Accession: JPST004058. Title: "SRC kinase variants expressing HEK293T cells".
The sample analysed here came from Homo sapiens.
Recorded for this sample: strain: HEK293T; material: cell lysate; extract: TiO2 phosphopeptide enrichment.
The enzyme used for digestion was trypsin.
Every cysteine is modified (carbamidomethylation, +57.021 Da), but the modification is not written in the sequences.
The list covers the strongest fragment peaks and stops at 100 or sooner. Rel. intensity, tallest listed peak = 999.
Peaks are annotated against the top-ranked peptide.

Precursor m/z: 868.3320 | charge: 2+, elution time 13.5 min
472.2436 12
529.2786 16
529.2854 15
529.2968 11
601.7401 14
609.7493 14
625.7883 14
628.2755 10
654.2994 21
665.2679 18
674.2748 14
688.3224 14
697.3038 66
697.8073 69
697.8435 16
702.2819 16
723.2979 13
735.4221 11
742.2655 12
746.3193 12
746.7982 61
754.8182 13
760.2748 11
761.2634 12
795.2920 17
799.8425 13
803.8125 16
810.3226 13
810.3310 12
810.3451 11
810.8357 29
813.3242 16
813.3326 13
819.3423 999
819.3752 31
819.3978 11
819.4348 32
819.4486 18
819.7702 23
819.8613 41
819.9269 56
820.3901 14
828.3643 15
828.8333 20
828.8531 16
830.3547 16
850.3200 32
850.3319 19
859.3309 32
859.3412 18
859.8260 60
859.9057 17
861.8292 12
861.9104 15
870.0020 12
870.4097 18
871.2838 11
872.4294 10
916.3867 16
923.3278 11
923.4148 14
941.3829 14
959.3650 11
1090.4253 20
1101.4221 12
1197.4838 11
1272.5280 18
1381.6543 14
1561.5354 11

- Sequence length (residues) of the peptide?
  It has 14 residues.

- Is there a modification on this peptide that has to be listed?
  Yes. What should be reported: acetylation on the N-terminus and phosphorylation on S13.

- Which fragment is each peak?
  y4-H3PO4+ at 529.2854; y9++ at 609.7493; y10-H2O++ at 665.2679; y10++ at 674.2748; y12-H3PO4++ at 697.3038; y12-H3PO4++ isotope at 697.8073; b7-H2O+ at 742.2655; y13-H3PO4++ at 754.8182; b7+ at 760.2748; y13-NH3++ at 795.2920; y13++ at 803.8125; y6+ at 813.3242; precursor-H3PO4++ at 819.3423; precursor-H2O++ at 859.3309; precursor-NH3++ at 859.8260; b8+ at 923.3278; y7-NH3+ at 959.3650; y8+ at 1090.4253; b13+ at 1561.5354

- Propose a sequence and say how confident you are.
  (ac)-SDSGEQNYGERES(ph)R
ID confidence: 99%
Other contenders: none in contention